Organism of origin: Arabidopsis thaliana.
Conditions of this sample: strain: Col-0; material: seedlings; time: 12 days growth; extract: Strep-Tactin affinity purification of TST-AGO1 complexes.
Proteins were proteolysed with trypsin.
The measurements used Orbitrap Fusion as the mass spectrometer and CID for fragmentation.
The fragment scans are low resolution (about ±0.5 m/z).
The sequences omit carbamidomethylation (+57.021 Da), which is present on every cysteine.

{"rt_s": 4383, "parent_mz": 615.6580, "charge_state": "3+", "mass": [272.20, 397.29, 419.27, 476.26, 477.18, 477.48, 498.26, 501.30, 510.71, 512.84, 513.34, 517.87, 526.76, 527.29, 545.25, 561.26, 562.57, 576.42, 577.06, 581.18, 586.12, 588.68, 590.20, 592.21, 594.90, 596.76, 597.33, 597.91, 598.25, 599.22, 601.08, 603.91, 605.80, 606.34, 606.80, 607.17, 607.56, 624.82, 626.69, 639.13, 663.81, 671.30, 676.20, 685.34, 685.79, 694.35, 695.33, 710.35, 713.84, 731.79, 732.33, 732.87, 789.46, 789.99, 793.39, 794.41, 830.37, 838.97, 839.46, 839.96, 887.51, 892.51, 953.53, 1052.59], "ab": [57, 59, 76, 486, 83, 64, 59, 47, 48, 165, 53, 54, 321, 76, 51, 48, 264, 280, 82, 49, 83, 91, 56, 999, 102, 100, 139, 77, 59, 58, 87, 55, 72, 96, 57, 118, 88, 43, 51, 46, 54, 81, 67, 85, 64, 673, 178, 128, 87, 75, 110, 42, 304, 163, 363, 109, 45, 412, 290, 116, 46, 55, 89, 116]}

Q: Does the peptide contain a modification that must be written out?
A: No modification to report.

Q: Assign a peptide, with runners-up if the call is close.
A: APVDDVIDKVVSMGFPR
Probability: 99%

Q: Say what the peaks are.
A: 272.20 [y2], 419.27 [y3], 476.26 [y4], 607.17 [y5], 694.35 [y6], 793.39 [y7], 397.29 [y7^2+], 892.51 [y8], 510.71 [y9^2+], 624.82 [y11^2+], 732.33 [y13^2+], 789.46 [y14^2+], 838.97 [y15^2+], 887.51 [y16^2+], 592.21 [y16^3+], 498.26 [b5], 597.33 [b6], 710.35 [b7], 953.53 [b9], 1052.59 [b10], 526.76 [b10^2+], 576.42 [b11^2+], 685.34 [b13^2+], 713.84 [b14^2+], 695.33 [y6 M+1], 794.41 [y7 M+1]

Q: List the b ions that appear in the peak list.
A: b5, b6, b7, b9, b10, b11, b13 and b14.

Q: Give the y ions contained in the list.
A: y2, y3, y4, y5, y6, y7, y8, y9, y11, y13, y14, y15 and y16.

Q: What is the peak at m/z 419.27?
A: What appears at m/z 419.27 is y3, namely the last 3 residues (FPR), charge 1+.

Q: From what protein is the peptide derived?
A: AT5G14540 protein (At5g14540, B9DHK3), residues 481 to 497; it is shared, with other genes numbering 2.